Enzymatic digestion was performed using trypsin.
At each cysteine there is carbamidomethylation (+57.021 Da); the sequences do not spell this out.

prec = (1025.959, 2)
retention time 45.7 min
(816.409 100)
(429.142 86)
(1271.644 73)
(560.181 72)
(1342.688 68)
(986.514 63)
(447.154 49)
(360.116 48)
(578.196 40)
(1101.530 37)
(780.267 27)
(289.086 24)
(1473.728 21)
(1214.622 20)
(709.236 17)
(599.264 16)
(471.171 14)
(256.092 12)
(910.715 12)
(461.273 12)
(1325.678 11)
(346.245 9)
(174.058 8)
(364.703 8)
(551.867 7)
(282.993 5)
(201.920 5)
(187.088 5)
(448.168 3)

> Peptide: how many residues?
Length: 19 residues.

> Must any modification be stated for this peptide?
Yes. On the peptide: acetylation on the N-terminus.

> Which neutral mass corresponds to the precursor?
Mass (neutral) 2049.903 Da, computed as (m/z − 1.00728) × 2.

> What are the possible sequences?
- [+42.0106]-MDASMMAGLDGLPEEDKAK, probability 99%

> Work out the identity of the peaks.
174.058 b1+, 289.086 b2+, 346.245 y3+, 360.116 b3+, 429.142 b4-H2O+, 447.154 b4+, 461.273 y4+, 471.171 int(PEED), 560.181 b5-H2O+, 578.196 b5+, 599.264 int(PEEDK), 709.236 b6+, 780.267 b7+, 816.409 y7+, 986.514 y9+, 1101.530 y10+, 1214.622 y11+, 1271.644 y12+, 1325.678 y13-NH3+, 1342.688 y13+, 1473.728 y14+